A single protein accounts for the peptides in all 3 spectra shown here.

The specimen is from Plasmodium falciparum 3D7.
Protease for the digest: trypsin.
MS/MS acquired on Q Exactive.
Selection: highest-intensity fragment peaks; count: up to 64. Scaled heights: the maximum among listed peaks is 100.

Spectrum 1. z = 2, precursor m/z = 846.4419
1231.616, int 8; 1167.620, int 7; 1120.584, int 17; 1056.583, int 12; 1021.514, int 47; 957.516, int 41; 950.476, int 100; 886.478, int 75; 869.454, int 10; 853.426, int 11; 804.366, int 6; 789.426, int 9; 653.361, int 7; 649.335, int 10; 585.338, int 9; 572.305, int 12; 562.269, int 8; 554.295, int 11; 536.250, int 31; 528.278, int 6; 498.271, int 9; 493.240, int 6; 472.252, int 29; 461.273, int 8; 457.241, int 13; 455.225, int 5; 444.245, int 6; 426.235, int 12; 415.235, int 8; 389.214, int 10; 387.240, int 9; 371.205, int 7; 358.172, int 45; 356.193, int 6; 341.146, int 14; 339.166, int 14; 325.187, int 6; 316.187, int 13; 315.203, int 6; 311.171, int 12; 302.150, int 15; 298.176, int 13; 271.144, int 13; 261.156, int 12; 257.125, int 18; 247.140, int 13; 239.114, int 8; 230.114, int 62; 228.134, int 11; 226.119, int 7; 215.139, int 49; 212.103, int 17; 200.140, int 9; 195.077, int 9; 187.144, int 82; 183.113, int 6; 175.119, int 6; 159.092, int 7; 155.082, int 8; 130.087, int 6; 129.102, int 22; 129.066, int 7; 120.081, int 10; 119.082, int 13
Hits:
- TITQQVAPGFIM(ox)QNK, 0.99
Interpreted peaks: y8 (950.476); a2 (187.144); y8-CH4SO (886.478); internal-TQ (230.114); b2 (215.139); y9 (1021.514); internal-TQQ (358.172); y9-CH4SO (957.516); y4 (536.250); y4-CH4SO (472.252); y1-H2O (129.102); internal-QQ (257.125); internal-TQ-H2O (212.103); y10 (1120.584); internal-PGF (302.150); b3 (316.187); b3-H2O (298.176); internal-TQQV (457.241); b5 (572.305); y2 (261.156); y10-CH4SO (1056.583); b4-H2O (426.235); y7 (853.426); internal-QV (228.134); b5-H2O (554.295); imm F (120.081); y5 (649.335); y3 (389.214); y7-CH4SO (789.426); y5-CH4SO (585.338); internal-QV-CO (200.140); y11-NH3 (1231.616); internal-PGFI (415.235); internal-PGFIM(ox) (562.269); internal-PG (155.082); y3-H2O (371.205); internal-APG (226.119); b6-H2O (653.361); b4 (444.245); internal-QQV (356.193); y1-NH3 (130.087); internal-VAPG (325.187)

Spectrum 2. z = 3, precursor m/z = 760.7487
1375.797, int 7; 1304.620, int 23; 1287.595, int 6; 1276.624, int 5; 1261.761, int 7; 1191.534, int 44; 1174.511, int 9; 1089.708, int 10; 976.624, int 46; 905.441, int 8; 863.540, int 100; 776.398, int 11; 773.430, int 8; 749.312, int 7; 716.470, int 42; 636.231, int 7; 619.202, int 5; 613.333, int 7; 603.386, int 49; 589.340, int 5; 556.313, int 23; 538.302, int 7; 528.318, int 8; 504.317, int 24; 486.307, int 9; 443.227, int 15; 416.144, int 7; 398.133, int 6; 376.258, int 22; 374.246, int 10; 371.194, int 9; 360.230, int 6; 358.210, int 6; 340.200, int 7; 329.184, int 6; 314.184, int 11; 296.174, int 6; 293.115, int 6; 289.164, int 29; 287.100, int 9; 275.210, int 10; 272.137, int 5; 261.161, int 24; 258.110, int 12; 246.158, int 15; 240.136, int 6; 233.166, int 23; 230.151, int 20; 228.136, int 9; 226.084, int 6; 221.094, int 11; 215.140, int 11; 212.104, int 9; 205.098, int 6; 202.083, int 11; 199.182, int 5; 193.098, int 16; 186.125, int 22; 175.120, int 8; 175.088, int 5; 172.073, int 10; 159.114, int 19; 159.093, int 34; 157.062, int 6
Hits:
- GKQEIGYENGDIIFIVQTKK, 0.99
Interpreted peaks: y7 (863.540); y5 (603.386); y8 (976.624); b11 (1191.534); y6 (716.470); y4 (504.317); internal-IF (261.161); internal-IF-CO (233.166); b5 (556.313); b12 (1304.620); y3 (376.258); b2 (186.125); internal-TK (230.151); internal-GY-CO (193.098); b4 (443.227); internal-QE (258.110); b3 (314.184); internal-GY (221.094); b7 (776.398); internal-IIF (374.246); y2 (275.210); y9 (1089.708); internal-NG (172.073); b11-NH3 (1174.511); internal-NGD (287.100); y4-H2O (486.307); internal-VQ (228.136); internal-QEI (371.194); b8 (905.441); a5 (528.318); y11 (1261.761); internal-ENGD (416.144); b5-H2O (538.302); b6 (613.333); y12 (1375.797); internal-QTK-H2O (340.200); b12-NH3 (1287.595); internal-VQT (329.184); b3-H2O (296.174); internal-YE (293.115); internal-QTK (358.210); internal-FIV (360.230); a12 (1276.624)

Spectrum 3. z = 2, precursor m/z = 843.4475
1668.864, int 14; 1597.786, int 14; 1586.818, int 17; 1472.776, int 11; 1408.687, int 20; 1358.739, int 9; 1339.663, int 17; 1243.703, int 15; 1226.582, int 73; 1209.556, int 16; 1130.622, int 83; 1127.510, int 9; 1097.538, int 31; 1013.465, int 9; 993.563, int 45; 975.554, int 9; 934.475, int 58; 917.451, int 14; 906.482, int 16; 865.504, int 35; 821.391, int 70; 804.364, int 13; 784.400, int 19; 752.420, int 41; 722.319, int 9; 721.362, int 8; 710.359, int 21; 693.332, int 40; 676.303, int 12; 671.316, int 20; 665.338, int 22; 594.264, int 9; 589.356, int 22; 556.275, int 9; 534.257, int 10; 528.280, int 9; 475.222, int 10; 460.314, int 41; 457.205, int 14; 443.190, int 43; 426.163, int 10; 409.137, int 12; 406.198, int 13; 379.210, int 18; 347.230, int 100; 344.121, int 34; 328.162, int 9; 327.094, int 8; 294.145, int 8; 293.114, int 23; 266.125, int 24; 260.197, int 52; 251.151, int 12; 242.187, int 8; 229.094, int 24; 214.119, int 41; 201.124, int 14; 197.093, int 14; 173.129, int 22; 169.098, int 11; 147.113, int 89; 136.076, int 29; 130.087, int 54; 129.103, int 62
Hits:
- VNNDLHQIYEISLK, 0.99
Interpreted peaks: y3 (347.230); y1 (147.113); y9 (1130.622); b10 (1226.582); b7 (821.391); y1-H2O (129.103); b8 (934.475); y1-NH3 (130.087); y2 (260.197); y8 (993.563); b4 (443.190); b2 (214.119); y4 (460.314); y6 (752.420); b6 (693.332); y7 (865.504); internal-NND (344.121); b9 (1097.538); imm Y (136.076); internal-HQ (266.125); internal-NN (229.094); internal-YE (293.114); a6 (665.338); internal-IS-CO (173.129); y5 (589.356); b12-H2O (1408.687); internal-LHQ (379.210); y13 (1586.818); b11 (1339.663); a8 (906.482); b10-NH3 (1209.556); y10 (1243.703); b8-NH3 (917.451); internal-NNDL (457.205); internal-IS (201.124); b2-NH3 (197.093); internal-IYE (406.198); b7-NH3 (804.364); b6-NH3 (676.303); internal-LH (251.151); y12 (1472.776); internal-QIYE (534.257); b4-NH3 (426.163); a5 (528.280); y8-H2O (975.554); b3 (328.162); y11 (1358.739); b5 (556.275); y2-H2O (242.187)

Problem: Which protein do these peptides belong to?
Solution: DnaJ protein, putative (PF3D7_0629200, C6KTC7).

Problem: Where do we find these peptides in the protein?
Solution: TITQQVAPGFIMQNK (201-215), GKQEIGYENGDIIFIVQTKK (267-286), VNNDLHQIYEISLK (293-306).

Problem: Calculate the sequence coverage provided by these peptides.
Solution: 49 of 380 residues (13%).